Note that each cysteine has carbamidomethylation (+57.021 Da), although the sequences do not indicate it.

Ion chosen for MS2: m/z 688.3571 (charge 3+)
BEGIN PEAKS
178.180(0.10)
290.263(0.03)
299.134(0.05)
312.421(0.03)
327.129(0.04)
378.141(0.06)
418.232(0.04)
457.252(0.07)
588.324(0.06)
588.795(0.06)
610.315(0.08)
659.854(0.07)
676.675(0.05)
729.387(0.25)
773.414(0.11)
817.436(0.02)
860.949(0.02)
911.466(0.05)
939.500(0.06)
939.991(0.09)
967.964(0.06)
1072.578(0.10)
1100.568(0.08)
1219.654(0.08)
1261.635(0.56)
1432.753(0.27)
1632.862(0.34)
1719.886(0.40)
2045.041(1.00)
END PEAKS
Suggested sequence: QGGTSSLNVFGSAKPVDTAAR 90%
Chemical formula: C87H143N27O31
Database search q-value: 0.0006
Organism: Drosophila melanogaster
Observed mass: 2062.049 Da
Fragment matches:
b4-17 327.129
y12^2+ 610.315
y13^2+ 659.854
y7 729.387
y15^2+ 773.414
y19^2+ 939.500
y11 1072.578
y12 1219.654
y14 1432.753
y16 1632.862
y17 1719.886

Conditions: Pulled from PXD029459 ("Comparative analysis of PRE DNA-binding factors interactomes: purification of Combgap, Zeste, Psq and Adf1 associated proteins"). Sample from Drosophila melanogaster. Sample conditions: strain: S2 cells; material: nuclear extract; extract: immunoprecipitation eluate. Digestion protease: trypsin. Recorded on Orbitrap Fusion Lumos.